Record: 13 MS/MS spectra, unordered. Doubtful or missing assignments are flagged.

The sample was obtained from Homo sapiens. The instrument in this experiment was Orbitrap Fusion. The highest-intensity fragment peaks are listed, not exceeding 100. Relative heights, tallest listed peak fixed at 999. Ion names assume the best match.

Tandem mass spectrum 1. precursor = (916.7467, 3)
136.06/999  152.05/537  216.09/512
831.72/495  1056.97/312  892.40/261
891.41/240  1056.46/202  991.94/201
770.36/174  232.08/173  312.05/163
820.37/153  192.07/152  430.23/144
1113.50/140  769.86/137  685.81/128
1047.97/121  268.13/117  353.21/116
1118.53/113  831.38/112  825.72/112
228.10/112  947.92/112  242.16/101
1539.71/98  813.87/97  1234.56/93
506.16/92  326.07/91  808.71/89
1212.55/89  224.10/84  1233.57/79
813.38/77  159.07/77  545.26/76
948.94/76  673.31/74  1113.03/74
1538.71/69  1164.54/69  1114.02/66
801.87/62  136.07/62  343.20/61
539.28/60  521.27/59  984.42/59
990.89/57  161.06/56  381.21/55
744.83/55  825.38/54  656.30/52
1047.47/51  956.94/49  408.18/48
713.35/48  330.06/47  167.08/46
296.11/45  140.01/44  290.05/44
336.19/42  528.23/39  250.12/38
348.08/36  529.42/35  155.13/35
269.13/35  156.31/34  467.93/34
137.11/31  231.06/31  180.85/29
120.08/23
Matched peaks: 155.13 y1, 242.16 y2, 343.20 y3, 430.23 y4, 545.26 y5, 673.31 y6, 820.37 y7, 891.41 y8, 1118.53 y10, 1233.57 y11, 685.81 y12 2+, 1538.71 y14, 769.86 y14 2+, 813.38 y15 2+, 892.40 y17 2+, 991.94 y19 2+, 1056.46 y20 2+, 1113.03 y21 2+, 159.07 b2, 326.07 b3, 137.11 y1-H2O, 528.23 y5-NH3, 656.30 y6-NH3, 947.92 y18-NH3 2+, 1047.47 y20-H2O 2+, 1047.97 y20-NH3 2+, 228.10 b3-H3PO4, 506.16 b5-H2O, 539.28 b6-H3PO4, 120.08 Imm-F, 770.36 y14 2+ 13C, 813.87 y15 2+ 13C, 1056.97 y20 2+ 13C, 1234.56 y11 13C, 1539.71 y14 13C
Hits:
* SAS[Phospho]PTIEAQGTSPAHDNIAFQDSTSK[Label:13C(6)15N(2)], probability 95%
Share of listed intensity explained: 42%
Precursor neutral mass: 2747.218 Da
Order not fixed by the main ion series: S1-A2, P4-T5, A8-Q9, G10-T11, P13-A14, N17-I18

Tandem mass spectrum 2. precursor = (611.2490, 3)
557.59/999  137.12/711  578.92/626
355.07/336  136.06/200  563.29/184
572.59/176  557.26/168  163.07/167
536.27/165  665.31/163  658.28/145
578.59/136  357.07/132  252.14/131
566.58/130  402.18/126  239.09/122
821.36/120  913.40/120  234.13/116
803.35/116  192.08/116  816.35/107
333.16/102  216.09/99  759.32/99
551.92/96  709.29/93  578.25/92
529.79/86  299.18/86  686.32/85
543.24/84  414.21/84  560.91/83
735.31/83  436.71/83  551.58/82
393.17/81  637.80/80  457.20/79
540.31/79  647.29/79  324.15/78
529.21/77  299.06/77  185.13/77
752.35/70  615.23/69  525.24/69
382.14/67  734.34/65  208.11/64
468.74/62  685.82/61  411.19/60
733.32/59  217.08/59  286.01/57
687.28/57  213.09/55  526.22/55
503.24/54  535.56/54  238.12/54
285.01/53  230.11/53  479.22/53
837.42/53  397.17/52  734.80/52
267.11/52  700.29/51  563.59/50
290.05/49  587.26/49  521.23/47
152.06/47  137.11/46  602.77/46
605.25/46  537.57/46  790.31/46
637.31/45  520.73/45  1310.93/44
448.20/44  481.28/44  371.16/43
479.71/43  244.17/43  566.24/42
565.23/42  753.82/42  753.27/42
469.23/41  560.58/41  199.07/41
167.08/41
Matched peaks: 163.07 y2, 299.18 y3, 414.21 y4, 543.24 y5, 658.28 y6, 759.32 y7, 816.35 y8, 913.40 y9, 457.20 y9 2+, 536.27 b4, 665.31 b5, 333.16 b5 2+, 752.35 b6, 525.24 y5-H2O, 526.22 y5-NH3, 371.16 y7-H2O 2+, 448.20 y9-H2O 2+, 647.29 b5-H2O, 324.15 b5-H2O 2+, 734.34 b6-H2O, 735.31 b6-NH3, 821.36 b7-H3PO4, 411.19 b7-H3PO4 2+, 637.31 a5, 578.59 prec-H3PO4 3+, 605.25 prec-H2O 3+, 382.14 internal DHE, 529.21 internal FDHE, 615.23 internal PGTDED
Hits:
* K[Label:13C(6)15N(2)]FDHESS[Phospho]PGTDEDK[Label:13C(6)15N(2)]SG, probability 90%
* K[Label:13C(6)15N(2)]FDHES[Phospho]SPGTDEDK[Label:13C(6)15N(2)]SG, probability 5%
Share of listed intensity explained: 26%
Precursor neutral mass: 1830.725 Da
Order not fixed by the main ion series: K1-H4, S15-G16

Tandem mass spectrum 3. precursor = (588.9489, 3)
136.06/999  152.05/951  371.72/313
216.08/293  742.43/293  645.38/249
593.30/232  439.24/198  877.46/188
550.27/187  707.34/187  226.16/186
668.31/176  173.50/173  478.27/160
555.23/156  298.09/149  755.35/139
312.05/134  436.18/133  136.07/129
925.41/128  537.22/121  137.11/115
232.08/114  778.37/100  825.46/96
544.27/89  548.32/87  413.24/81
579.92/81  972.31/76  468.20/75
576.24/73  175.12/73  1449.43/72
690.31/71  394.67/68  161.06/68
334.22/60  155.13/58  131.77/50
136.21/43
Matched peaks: 155.13 y1, 226.16 y2, 548.32 y5, 645.38 y6, 742.43 y7, 371.72 y7 2+, 298.09 b2, 468.20 b4, 555.23 b5, 668.31 b6, 755.35 b7, 137.11 y1-H2O, 825.46 y8-H3PO4, 413.24 y8-H3PO4 2+, 537.22 b5-H2O, 925.41 b9-H3PO4
Hits:
* HC[Carbamidomethyl]GLSLSST[Phospho]PPGK[Label:13C(6)15N(2)]EAK[Label:13C(6)15N(2)], probability 95%
Share of listed intensity explained: 33%
Precursor neutral mass: 1763.825 Da
Order not fixed by the main ion series: H1-C2, G3-L4, S8-T9, G12-E14

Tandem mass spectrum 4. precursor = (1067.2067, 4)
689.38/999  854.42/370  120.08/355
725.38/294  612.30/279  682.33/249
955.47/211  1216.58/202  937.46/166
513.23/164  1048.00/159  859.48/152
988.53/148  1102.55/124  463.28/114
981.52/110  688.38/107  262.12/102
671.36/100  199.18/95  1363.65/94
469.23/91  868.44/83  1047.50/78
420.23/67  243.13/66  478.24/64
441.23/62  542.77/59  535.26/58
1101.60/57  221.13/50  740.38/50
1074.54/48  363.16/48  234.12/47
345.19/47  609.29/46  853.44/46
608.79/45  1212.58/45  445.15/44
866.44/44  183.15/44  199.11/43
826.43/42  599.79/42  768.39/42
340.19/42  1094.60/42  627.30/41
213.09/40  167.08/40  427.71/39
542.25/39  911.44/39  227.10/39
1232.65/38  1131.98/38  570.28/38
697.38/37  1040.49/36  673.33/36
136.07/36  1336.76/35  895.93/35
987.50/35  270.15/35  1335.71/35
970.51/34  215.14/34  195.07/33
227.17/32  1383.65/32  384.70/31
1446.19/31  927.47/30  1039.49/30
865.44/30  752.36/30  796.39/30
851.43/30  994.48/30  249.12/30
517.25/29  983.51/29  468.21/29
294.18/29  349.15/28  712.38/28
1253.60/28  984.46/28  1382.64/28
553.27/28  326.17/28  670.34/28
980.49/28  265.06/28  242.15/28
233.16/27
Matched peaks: no ion series assigned
Hits: unidentified
Precursor neutral mass: 4264.798 Da

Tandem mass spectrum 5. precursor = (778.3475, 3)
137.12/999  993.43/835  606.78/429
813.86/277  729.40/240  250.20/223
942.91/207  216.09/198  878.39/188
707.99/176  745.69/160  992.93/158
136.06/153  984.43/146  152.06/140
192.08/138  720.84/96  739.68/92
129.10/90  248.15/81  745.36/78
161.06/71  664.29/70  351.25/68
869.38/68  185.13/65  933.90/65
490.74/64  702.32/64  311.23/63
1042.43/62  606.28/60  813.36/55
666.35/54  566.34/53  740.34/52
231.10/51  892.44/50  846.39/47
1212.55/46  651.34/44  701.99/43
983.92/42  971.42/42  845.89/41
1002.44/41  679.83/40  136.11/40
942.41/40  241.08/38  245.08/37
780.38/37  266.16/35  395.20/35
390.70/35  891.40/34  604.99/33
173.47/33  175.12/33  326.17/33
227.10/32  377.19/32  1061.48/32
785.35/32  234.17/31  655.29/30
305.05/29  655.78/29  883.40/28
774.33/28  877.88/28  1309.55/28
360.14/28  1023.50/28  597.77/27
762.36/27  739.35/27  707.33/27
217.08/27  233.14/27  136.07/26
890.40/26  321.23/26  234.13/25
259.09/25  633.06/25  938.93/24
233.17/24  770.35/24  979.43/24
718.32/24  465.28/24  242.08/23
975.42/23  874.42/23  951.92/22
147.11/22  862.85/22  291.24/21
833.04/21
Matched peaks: 185.13 y1, 465.28 y3, 233.14 y3 2+, 651.34 y5, 326.17 y5 2+, 780.38 y6, 390.70 y6 2+, 490.74 y8 2+, 862.85 y14 2+, 1042.43 y17 2+, 250.20 b2, 351.25 b3, 666.35 b6, 1023.50 b9, 891.40 y7-H2O, 1212.55 y10-H3PO4, 606.78 y10-H3PO4 2+, 664.29 y11-H3PO4 2+, 720.84 y12-H3PO4 2+, 785.35 y13-H3PO4 2+, 813.86 y14-H3PO4 2+, 878.39 y15-H3PO4 2+, 993.43 y17-H3PO4 2+, 1061.48 y18-H3PO4 2+, 233.17 b2-NH3, 942.91 b17-H3PO4 2+, 745.69 prec-H3PO4 3+, 231.10 internal TE, 241.08 internal EE-H2O, 259.09 internal EE, 360.14 internal TEE, 136.07 Imm-Y
Hits:
* LK[Label:13C(6)15N(2)]TEEGEIDYS[Phospho]AEEGENR[Label:13C(6)15N(4)]R[Label:13C(6)15N(4)], probability 99%
Share of listed intensity explained: 42%
Precursor neutral mass: 2332.021 Da
Order not fixed by the main ion series: L1-K2, E7-D9, Y10-S11, A12-E13, G15-E16, N17-R18

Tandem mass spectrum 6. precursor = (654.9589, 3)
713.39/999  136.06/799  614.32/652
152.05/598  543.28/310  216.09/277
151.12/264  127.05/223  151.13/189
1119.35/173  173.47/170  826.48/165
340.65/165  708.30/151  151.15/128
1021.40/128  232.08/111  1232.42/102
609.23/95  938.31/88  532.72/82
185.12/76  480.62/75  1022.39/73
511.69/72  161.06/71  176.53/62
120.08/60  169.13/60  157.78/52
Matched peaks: no ion series assigned
Hits: unassigned
Precursor neutral mass: 1961.855 Da

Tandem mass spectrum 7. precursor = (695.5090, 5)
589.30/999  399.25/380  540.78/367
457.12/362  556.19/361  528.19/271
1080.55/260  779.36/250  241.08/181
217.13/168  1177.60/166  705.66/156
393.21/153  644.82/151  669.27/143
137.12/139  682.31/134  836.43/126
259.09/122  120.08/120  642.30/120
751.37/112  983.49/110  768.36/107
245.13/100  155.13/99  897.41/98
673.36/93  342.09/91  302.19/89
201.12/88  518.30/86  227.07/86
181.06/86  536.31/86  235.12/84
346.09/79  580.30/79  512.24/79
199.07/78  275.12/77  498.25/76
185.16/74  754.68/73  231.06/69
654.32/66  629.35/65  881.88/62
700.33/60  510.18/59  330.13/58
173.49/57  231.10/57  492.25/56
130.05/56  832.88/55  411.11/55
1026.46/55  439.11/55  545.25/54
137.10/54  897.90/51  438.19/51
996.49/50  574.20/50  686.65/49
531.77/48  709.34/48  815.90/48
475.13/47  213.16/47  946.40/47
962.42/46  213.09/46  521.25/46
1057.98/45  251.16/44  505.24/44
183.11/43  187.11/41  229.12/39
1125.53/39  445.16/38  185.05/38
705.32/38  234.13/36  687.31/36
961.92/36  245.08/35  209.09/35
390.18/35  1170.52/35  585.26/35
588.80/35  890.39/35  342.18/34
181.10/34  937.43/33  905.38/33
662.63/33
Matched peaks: 155.13 y1, 302.19 y2, 399.25 y3, 536.31 y4, 673.36 y5, 836.43 y6, 983.49 y7, 492.25 y7 2+, 1080.55 y8, 540.78 y8 2+, 1177.60 y9, 589.30 y9 2+, 393.21 y9 3+, 245.08 b2, 475.13 b4, 574.20 b5, 137.12 y1-H2O, 518.30 y4-H2O, 644.82 y10-H2O 2+, 709.34 y11-H2O 2+, 1170.52 y19-H3PO4 2+, 227.07 b2-H2O, 342.09 b3-H2O, 457.12 b4-H2O, 556.19 b5-H2O, 669.27 b6-H2O, 881.88 b15-H2O 2+, 946.40 b16-H2O 2+, 185.16 internal VI-CO, 213.16 internal VI, 217.13 internal PF-CO, 231.06 internal DD, 231.10 internal EE-CO, 235.12 internal PH, 241.08 internal EE-H2O, 245.13 internal PF, 251.16 internal NK[Label:13C(6)15N(2)], 259.09 internal EE, 275.12 internal HH, 330.13 internal DDV, 342.18 internal PPF, 346.09 internal DDD, 438.19 internal YHH, 445.16 internal DDDV, 505.24 internal PPFY, 545.25 internal PFYH, 585.26 internal FYHH, 642.30 internal PPFYH, 682.31 internal PFYHH, 779.36 internal PPFYHH, 120.08 Imm-F
Hits:
* EDDDVIVNK[Label:13C(6)15N(2)]PHVS[Phospho]DEEEEEPPFYHHPFK[Label:13C(6)15N(2)], probability 99%
Share of listed intensity explained: 69%
Precursor neutral mass: 3472.509 Da
Order not fixed by the main ion series: E1-D2, I6-E19

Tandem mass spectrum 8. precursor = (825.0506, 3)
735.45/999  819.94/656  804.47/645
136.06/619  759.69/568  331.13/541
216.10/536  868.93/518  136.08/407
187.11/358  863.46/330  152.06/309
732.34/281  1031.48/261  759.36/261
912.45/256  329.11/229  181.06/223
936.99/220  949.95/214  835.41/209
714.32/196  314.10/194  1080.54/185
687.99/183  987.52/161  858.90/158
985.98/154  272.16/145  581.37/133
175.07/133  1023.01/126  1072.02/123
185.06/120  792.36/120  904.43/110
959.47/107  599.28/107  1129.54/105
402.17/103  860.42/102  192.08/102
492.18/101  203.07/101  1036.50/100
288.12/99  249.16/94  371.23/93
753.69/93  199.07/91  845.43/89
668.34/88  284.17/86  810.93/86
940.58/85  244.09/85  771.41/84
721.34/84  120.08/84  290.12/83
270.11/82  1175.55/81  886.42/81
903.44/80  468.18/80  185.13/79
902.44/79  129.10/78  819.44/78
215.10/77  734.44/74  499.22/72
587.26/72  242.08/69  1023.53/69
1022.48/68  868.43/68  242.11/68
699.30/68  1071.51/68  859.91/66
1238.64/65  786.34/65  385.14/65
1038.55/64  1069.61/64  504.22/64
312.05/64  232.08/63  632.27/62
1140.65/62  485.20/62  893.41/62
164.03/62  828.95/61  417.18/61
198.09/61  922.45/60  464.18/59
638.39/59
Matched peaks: 185.13 y1, 272.16 y2, 371.23 y3, 581.37 y5, 638.39 y6, 735.45 y7, 902.44 y8, 1038.55 y9, 1238.64 y11, 868.93 y16 2+, 912.45 y17 2+, 985.98 y18 2+, 1036.50 y19 2+, 1072.02 y20 2+, 1129.54 y21 2+, 216.10 b2, 331.13 b3, 402.17 b4, 804.47 y8-H3PO4, 940.58 y9-H3PO4, 1069.61 y10-H3PO4, 1140.65 y11-H3PO4, 771.41 y15-H3PO4 2+, 819.94 y16-H3PO4 2+, 859.91 y16-H2O 2+, 860.42 y16-NH3 2+, 863.46 y17-H3PO4 2+, 903.44 y17-H2O 2+, 936.99 y18-H3PO4 2+, 987.52 y19-H3PO4 2+, 1080.54 y21-H3PO4 2+, 198.09 b2-H2O, 199.07 b2-NH3, 314.10 b3-NH3, 385.14 b4-NH3, 485.20 b5-H2O, 632.27 b6-H2O, 187.11 internal VS, 242.11 internal SPG, 244.09 internal QD, 270.11 internal DAT-H2O, 288.12 internal DAT, 499.22 internal PGSEQ, 120.08 Imm-F
Hits:
* SQDATFSPGSEQAEK[Label:13C(6)15N(2)]S[Phospho]PGPIVSR[Label:13C(6)15N(4)], probability 99%
Share of listed intensity explained: 52%
Precursor neutral mass: 2472.130 Da
Order not fixed by the main ion series: S1-Q2, P8-Q12, A13-E14, P19-I20

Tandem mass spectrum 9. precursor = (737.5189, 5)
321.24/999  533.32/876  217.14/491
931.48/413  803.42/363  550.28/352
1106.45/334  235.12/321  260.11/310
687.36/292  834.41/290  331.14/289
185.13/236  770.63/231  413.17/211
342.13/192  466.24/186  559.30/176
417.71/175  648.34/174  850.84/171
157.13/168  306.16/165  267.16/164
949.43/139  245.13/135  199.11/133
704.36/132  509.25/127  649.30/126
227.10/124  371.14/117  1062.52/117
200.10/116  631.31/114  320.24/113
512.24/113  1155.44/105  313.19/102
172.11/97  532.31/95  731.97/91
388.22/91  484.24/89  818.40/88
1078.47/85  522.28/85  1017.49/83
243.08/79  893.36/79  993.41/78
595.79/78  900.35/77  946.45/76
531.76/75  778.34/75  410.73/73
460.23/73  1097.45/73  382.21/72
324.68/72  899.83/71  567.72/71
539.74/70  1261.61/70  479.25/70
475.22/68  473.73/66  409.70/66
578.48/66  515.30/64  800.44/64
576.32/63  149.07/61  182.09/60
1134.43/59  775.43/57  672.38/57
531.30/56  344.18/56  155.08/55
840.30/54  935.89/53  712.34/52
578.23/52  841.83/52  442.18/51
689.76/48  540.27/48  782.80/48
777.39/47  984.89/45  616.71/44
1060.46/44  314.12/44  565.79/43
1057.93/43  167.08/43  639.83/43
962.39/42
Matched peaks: 185.13 y1, 321.24 y2, 533.32 y4, 267.16 y4 2+, 648.34 y5, 324.68 y5 2+, 777.39 y6, 834.41 y7, 417.71 y7 2+, 949.43 y8, 475.22 y8 2+, 1078.47 y9, 539.74 y9 2+, 899.83 y15 2+, 984.89 y17 2+, 1155.44 y20 2+, 770.63 y20 3+, 245.13 b2, 479.25 b4, 550.28 b5, 704.36 b7, 803.42 b8, 931.48 b9, 466.24 b9 2+, 1062.52 b10, 531.76 b10 2+, 595.79 b11 2+, 1261.61 b12, 631.31 b12 2+, 515.30 y4-H2O, 1060.46 y9-H2O, 850.84 y15-H3PO4 2+, 935.89 y17-H3PO4 2+, 993.41 y18-H3PO4 2+, 1057.93 y19-H3PO4 2+, 1106.45 y20-H3PO4 2+, 217.14 a2, 522.28 a5, 775.43 a8, 155.08 internal PG, 199.11 internal PE-CO, 200.10 internal QA, 227.10 internal PE, 235.12 internal PH, 260.11 internal QM, 306.16 internal PHA, 313.19 internal QAI, 331.14 internal MQA, 342.13 internal PED, 382.21 internal PGVQ, 413.17 internal PEDA, 460.23 internal PHAPG, 512.24 internal PEDAV, 559.30 internal PHAPGV, 649.30 internal PEDAVH
Hits:
* MLPHAPGVQMQAIPEDAVHEDS[Phospho]GDEDGEDPDK[Label:13C(6)15N(2)]R[Label:13C(6)15N(4)], probability 99%
Share of listed intensity explained: 75%
Precursor neutral mass: 3682.558 Da
Order not fixed by the main ion series: M1-L2, P3-H4, P6-G7, P14-D16, A17-V18, H19-D24, P30-D31

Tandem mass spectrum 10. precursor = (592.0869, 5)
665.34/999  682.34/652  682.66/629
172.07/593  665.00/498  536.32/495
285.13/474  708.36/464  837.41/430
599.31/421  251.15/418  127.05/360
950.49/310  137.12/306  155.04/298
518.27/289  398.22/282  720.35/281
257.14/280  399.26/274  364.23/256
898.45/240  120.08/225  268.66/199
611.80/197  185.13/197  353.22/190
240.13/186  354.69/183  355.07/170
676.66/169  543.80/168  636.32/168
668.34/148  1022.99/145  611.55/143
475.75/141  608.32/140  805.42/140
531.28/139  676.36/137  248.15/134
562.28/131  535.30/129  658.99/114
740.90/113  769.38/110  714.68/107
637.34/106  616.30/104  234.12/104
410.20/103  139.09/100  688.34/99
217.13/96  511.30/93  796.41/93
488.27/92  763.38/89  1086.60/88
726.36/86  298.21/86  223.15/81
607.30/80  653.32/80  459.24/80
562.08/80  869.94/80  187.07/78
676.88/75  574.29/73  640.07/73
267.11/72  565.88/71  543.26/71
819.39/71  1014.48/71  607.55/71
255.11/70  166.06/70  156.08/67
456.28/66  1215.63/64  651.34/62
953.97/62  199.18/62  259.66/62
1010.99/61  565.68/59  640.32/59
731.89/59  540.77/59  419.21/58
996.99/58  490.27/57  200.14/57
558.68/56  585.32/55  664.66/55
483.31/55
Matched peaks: 185.13 y1, 298.21 y2, 399.26 y3, 536.32 y4, 268.66 y4 2+, 651.34 y5, 708.36 y6, 354.69 y6 2+, 837.41 y7, 419.21 y7 2+, 950.49 y8, 475.75 y8 2+, 1086.60 y9, 543.80 y9 2+, 1215.63 y10, 608.32 y10 2+, 740.90 y12 2+, 805.42 y13 2+, 869.94 y14 2+, 898.45 y15 2+, 599.31 y15 3+, 172.07 b2, 535.30 b5, 259.66 y4-H2O 2+, 819.39 y7-H2O, 410.20 y7-H2O 2+, 731.89 y12-H2O 2+, 796.41 y13-H2O 2+, 953.97 y16-NH3 2+, 996.99 y17-H3PO4 2+, 155.04 b2-NH3, 518.27 b5-NH3, 665.34 b6-NH3, 187.07 internal GE, 223.15 internal LH-CO, 251.15 internal LH, 257.14 internal HF-CO, 285.13 internal HF, 364.23 internal LLH, 398.22 internal LHF, 511.30 internal LLHF, 120.08 Imm-F
Hits:
* GNLLHFPSS[Phospho]QGEEEK[Label:13C(6)15N(2)]EK[Label:13C(6)15N(2)]LEGDHTIR[Label:13C(6)15N(4)], probability 75%
* GNLLHFPS[Phospho]SQGEEEK[Label:13C(6)15N(2)]EK[Label:13C(6)15N(2)]LEGDHTIR[Label:13C(6)15N(4)], probability 20%
Precursor neutral mass: 2955.398 Da

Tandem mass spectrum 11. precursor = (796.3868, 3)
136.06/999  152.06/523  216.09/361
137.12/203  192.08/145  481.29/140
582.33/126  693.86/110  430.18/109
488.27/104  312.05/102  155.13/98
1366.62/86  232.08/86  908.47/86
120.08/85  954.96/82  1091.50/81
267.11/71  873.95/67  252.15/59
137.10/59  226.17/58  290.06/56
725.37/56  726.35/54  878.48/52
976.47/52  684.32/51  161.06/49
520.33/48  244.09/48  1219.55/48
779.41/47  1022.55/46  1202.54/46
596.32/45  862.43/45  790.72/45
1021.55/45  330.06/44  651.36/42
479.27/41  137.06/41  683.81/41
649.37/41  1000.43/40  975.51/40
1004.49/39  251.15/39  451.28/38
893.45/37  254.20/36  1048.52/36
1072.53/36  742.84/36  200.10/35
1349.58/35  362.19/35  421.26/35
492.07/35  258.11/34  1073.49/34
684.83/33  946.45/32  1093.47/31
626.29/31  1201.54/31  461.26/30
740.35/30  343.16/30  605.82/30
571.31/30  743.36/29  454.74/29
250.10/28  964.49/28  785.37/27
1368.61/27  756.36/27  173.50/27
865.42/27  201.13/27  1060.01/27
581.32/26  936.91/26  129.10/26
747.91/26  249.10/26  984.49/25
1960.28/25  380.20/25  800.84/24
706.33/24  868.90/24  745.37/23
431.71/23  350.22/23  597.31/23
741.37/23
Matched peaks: 155.13 y1, 226.17 y2, 481.29 y5, 596.32 y6, 725.37 y7, 862.43 y8, 431.71 y8 2+, 976.47 y9, 1091.50 y10, 1219.55 y11, 1366.62 y12, 683.81 y12 2+, 740.35 y13 2+, 868.90 y15 2+, 954.96 y17 2+, 1004.49 y18 2+, 252.15 b2, 380.20 b3, 479.27 b4, 651.36 b6, 779.41 b7, 908.47 b8, 454.74 b8 2+, 1021.55 b9, 137.12 y1-H2O, 1073.49 y10-H2O, 1201.54 y11-H2O, 1202.54 y11-NH3, 1349.58 y12-NH3, 946.45 y17-NH3 2+, 1060.01 y19-NH3 2+, 362.19 b3-H2O, 461.26 b4-H2O, 451.28 a4, 790.72 prec-NH3 3+, 343.16 internal DQV, 120.08 Imm-F, 684.32 y12 2+ 13C, 684.83 y12 2+ 13C2, 1022.55 b9 13C
Hits:
* K[Label:13C(6)15N(2)]DQVTAQEIFQDNHEDGPTAK[Label:13C(6)15N(2)], probability 99%
Share of listed intensity explained: 32%
Precursor neutral mass: 2386.139 Da
Order not fixed by the main ion series: K1-D2, T5-A6, G17-T19

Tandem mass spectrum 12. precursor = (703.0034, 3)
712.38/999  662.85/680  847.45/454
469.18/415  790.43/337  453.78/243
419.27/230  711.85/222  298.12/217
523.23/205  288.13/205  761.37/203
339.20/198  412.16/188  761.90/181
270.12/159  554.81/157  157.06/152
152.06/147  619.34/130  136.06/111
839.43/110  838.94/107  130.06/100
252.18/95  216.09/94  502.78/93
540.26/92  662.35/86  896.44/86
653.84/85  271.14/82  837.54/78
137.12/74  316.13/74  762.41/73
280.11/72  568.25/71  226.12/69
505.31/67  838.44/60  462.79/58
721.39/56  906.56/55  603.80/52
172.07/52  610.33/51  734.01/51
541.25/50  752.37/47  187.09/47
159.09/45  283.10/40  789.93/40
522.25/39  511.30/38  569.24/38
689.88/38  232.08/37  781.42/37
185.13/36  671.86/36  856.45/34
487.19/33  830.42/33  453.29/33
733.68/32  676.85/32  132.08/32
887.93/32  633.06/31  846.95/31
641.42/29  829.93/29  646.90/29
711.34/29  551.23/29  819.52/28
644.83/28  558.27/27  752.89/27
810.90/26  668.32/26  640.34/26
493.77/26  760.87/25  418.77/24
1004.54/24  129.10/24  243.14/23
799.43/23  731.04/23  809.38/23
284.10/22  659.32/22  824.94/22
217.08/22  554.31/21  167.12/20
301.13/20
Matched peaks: 185.13 y1, 339.20 y3, 505.31 y4, 641.42 y5, 837.54 y7, 419.27 y7 2+, 1004.54 y8, 502.78 y8 2+, 603.80 y10 2+, 668.32 y11 2+, 761.37 y13 2+, 810.90 y14 2+, 839.43 y15 2+, 896.44 y16 2+, 316.13 b2, 487.19 b4, 167.12 y1-H2O, 906.56 y8-H3PO4, 453.78 y8-H3PO4 2+, 493.77 y8-H2O 2+, 511.30 y9-H3PO4 2+, 554.81 y10-H3PO4 2+, 619.34 y11-H3PO4 2+, 659.32 y11-H2O 2+, 662.85 y12-H3PO4 2+, 712.38 y13-H3PO4 2+, 752.37 y13-H2O 2+, 790.43 y15-H3PO4 2+, 847.45 y16-H3PO4 2+, 887.93 y16-NH3 2+, 298.12 b2-H2O, 412.16 b3-H2O, 469.18 b4-H2O, 568.25 b5-H2O, 288.13 a2, 172.07 internal NG, 217.08 internal SE, 271.14 internal NGV, 301.13 internal WN, 159.09 Imm-W
Hits:
* EWNGVVSESDS[Phospho]PVK[Label:13C(6)15N(2)]R[Label:13C(6)15N(4)]PGR[Label:13C(6)15N(4)], probability 99%
Share of listed intensity explained: 63%
Precursor neutral mass: 2105.988 Da
Order not fixed by the main ion series: E1-W2, V6-S7, S9-D10, P12-V13, P16-G17

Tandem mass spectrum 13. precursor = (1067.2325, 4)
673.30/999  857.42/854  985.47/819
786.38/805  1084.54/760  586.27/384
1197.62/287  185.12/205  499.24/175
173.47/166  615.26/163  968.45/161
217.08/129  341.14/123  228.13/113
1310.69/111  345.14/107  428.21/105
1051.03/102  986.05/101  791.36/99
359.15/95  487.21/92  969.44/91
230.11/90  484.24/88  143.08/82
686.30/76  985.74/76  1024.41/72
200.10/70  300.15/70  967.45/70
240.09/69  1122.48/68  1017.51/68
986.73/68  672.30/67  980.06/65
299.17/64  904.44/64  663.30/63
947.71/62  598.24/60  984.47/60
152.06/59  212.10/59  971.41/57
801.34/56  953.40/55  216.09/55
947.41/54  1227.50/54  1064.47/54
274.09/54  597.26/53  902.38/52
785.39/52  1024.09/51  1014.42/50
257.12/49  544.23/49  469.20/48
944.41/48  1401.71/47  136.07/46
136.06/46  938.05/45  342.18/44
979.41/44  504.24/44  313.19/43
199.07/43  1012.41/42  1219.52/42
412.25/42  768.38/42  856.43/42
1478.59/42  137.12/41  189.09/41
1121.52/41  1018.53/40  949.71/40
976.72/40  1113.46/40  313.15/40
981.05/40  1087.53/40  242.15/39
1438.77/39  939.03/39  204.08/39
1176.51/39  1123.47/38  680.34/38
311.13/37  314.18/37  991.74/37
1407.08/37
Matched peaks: 185.12 y1, 300.15 y2, 428.21 y3, 499.24 y4, 586.27 y5, 673.30 y6, 786.38 y7, 857.42 y8, 985.47 y9, 1084.54 y10, 1197.62 y11, 1310.69 y12, 1438.77 y13, 1051.03 y19 2+, 143.08 b2, 230.11 b3, 359.15 b4, 487.21 b5, 615.26 b6, 686.30 b7, 801.34 b8, 902.38 b9, 1478.59 b27 2+, 986.05 b27 3+, 768.38 y7-H2O, 967.45 y9-H2O, 968.45 y9-NH3, 484.24 y9-H2O 2+, 212.10 b3-H2O, 341.14 b4-H2O, 469.20 b5-H2O, 597.26 b6-H2O, 598.24 b6-NH3, 971.41 b10-H2O, 189.09 internal TS, 199.07 internal SE-H2O, 200.10 internal QA, 217.08 internal SE, 228.13 internal VQ, 242.15 internal QL, 257.12 internal QQ, 299.17 internal VQA, 313.19 internal AQL, 342.18 internal PPF, 345.14 internal SEQ, 412.25 internal IVQA, 663.30 internal PPFSYA, 136.07 Imm-Y, 969.44 y9-NH3 13C
Hits:
* AASEQQADTSGGDS[Phospho]PK[Label:13C(6)15N(2)]DES[Phospho]K[Label:13C(6)15N(2)]PPFSYAQLIVQAISSAQDR[Label:13C(6)15N(4)], probability 40%
* AASEQQADTS[Phospho]GGDS[Phospho]PK[Label:13C(6)15N(2)]DESK[Label:13C(6)15N(2)]PPFSYAQLIVQAISSAQDR[Label:13C(6)15N(4)], probability 30%
* AASEQQADTSGGDS[Phospho]PK[Label:13C(6)15N(2)]DESK[Label:13C(6)15N(2)]PPFS[Phospho]YAQLIVQAISSAQDR[Label:13C(6)15N(4)], probability 10%
* AASEQQADTS[Phospho]GGDSPK[Label:13C(6)15N(2)]DES[Phospho]K[Label:13C(6)15N(2)]PPFSYAQLIVQAISSAQDR[Label:13C(6)15N(4)], probability 5%
Precursor neutral mass: 4264.901 Da